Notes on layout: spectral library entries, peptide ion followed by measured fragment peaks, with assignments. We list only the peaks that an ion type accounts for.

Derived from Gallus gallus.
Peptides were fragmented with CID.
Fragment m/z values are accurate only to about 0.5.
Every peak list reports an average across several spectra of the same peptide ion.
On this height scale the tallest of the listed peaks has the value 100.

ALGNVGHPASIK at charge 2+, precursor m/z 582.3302
347.30 7 y3
356.20 5 b4
427.30 6 a5
438.20 16 b5-NH3
455.30 18 b5
462.00 10 y9++
490.50 84 y10++
495.30 10 b6-NH3
515.40 56 y5
516.40 12 y5 isotope
547.00 12 y11++
573.70 47 precursor-H2O++
631.40 4 b7-H2O
632.40 11 b7-NH3
633.40 4 b7-NH3 isotope
649.40 41 b7
650.40 11 b7 isotope
652.40 16 y6
653.50 4 y6 isotope
709.40 100 y7
710.40 30 y7 isotope
808.50 19 y8
809.50 7 y8 isotope
817.40 11 b9
818.50 4 b9 isotope
904.40 5 b10
962.50 4 y10-NH3
979.50 17 y10
980.50 8 y10 isotope
999.50 6 b11-H2O
1017.50 13 b11
1018.50 7 b11 isotope
Match confidence: 0.99